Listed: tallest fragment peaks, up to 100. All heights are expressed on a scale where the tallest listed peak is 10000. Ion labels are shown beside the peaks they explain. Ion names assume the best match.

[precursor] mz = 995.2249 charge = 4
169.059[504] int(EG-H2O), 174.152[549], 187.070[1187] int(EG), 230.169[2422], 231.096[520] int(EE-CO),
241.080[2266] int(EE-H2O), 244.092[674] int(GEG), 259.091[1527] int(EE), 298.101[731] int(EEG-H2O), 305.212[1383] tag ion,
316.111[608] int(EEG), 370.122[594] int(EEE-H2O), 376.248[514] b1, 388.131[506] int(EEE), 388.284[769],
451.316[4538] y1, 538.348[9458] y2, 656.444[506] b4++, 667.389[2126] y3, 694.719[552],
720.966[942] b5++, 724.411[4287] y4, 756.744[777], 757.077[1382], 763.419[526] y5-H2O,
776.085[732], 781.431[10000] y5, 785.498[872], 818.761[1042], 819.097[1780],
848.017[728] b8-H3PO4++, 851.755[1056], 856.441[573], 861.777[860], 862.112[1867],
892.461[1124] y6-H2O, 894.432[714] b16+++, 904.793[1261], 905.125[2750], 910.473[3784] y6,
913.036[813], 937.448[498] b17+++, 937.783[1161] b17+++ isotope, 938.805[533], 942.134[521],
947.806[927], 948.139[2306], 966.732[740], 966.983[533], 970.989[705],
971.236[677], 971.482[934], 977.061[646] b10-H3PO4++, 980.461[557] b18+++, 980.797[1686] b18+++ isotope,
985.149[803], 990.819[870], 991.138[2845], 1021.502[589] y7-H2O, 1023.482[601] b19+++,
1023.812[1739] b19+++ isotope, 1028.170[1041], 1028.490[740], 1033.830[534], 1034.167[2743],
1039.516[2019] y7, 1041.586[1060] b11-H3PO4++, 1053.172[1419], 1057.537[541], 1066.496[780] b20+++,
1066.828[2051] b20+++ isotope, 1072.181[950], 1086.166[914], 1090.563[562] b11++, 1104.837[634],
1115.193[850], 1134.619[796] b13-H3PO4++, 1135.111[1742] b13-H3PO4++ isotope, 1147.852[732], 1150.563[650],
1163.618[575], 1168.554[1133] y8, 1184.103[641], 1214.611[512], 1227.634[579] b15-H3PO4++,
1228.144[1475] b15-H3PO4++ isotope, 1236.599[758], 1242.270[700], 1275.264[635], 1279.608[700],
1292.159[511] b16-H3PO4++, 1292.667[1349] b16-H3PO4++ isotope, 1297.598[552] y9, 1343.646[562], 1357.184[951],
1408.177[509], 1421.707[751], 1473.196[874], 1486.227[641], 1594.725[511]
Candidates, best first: {"[TMTpro]-AK[TMTpro]K[TMTpro]AEQGS[Phospho]EEEGEGEEEEEEGGESK[TMTpro]": "99%"}
Calculated monoisotopic mass: 3976.9057 Da | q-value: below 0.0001 | From protein: ATP-binding cassette sub-family F member 1 (ABCF1, Q8NE71) | Position in protein: 221-245 | Measured neutral mass: 3976.870 Da

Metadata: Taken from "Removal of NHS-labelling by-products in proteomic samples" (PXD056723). Species in the dataset: Homo sapiens and Bos taurus. The enzyme used for digestion was trypsin. The instrument was Orbitrap Ascend, and the fragmentation method was HCD.